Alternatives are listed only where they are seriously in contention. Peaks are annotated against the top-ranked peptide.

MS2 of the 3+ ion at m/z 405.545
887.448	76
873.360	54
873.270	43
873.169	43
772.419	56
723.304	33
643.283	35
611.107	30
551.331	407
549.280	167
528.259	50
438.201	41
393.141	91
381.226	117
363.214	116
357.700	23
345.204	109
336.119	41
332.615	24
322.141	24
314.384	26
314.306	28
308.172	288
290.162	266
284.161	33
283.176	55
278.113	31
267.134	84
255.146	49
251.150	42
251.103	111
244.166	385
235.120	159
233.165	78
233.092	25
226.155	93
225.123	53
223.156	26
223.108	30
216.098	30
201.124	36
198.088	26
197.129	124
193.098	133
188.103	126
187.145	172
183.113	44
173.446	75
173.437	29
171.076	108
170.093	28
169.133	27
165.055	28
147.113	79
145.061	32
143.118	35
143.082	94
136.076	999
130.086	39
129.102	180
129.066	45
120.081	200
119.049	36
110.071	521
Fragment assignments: 147.113 (y1+), 244.166 (y2+), 381.226 (y3+), 551.331 (y5+), 357.700 (y6++), 216.098 (b2+), 129.102 (y1-H2O+), 130.086 (y1-NH3+), 226.155 (y2-H2O+), 363.214 (y3-H2O+), 198.088 (b2-H2O+), 188.103 (a2+), 223.156 (int(IH-CO)), 235.120 (int(HP)), 251.150 (int(IH)), 278.113 (int(GYG)), 308.172 (int(GIH)), 336.119 (int(DGY)), 393.141 (int(DGYG)), 110.071 (imm H), 136.076 (imm Y)
Putative peptide: NTLDGYGIHPK (99%)
Modifications: none
Molecular formula: C54H83N15O17
Theoretical neutral mass: 1213.6091 Da
Explained intensity: 57%
Backbone bonds with an ion: 6 of 10
Source protein: Endoplasmic reticulum membrane sensor NFE2L1 (NFE2L1, Q14494)
Location: 60-70
Taxon: Homo sapiens
Residues the ladder does not order: N1-T2, L3-G5, G7-I8

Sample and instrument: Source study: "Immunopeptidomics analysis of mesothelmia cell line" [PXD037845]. Organism: Homo sapiens. Digestion enzyme: none used. Recorded on Orbitrap Fusion.